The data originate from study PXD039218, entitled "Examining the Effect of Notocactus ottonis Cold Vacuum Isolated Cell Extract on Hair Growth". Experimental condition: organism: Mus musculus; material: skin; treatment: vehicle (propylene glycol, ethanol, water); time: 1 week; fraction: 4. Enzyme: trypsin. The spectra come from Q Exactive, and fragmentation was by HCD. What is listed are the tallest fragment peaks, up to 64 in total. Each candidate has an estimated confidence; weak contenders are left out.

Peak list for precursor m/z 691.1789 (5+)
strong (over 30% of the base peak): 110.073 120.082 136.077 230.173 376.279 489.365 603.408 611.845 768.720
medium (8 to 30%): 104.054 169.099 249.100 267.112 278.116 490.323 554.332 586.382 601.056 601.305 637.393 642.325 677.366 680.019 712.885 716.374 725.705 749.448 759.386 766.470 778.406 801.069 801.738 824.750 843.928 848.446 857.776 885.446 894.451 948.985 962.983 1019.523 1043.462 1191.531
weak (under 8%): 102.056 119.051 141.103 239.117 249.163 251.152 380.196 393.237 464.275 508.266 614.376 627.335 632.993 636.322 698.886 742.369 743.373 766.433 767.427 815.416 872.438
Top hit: (tmt)-YDK(tmt)IEDMAMMTHLHEP(ox)GVLYNLK(tmt) 0.75 / (tmt)-YDK(tmt)IEDMAMMTHLH(ox)EPGVLYNLK(tmt) 0.15
From protein: Myosin-8 (Myh8, P13542) | Protein positions: 87-109 | Observed mass: 3450.858 Da
Fragment annotation under the best match: 102.056 = imm(E); 104.054 = imm(M); 110.073 = imm(H); 136.077 = imm(Y); 230.173 = tag ion; 239.117 = int TH; 249.100 = int HE-H2O; 251.152 = int HL; 267.112 = int HE; 278.116 = int YN; 376.279 = y1+; 380.196 = int LHE; 393.237 = b1+; 489.365 = y2+; 508.266 = b2+; 554.332 = b5++; 586.382 = y3-NH3+; 603.408 = y3+; 611.845 = b6++; 642.325 = b12+++; 677.366 = b7++; 680.019 = b13+++; 712.885 = b8++; 725.705 = b14+++; 749.448 = y4-NH3+; 766.470 = y4+; 768.720 = b15+++; 778.406 = b9++; 843.928 = b10++; 885.446 = b11-H2O++; 894.451 = b11++; 962.983 = b12++; 1019.523 = b13++
Probable second peptide in the scan: (tmt)-YAYDGEDFIEFNK(tmt), 3+, precursor 690.35. Ions: 464.275 = b2+; 490.323 = y2+; 637.393 = y3+; 742.369 = b4+; 766.433 = y4+; 1043.462 = b7+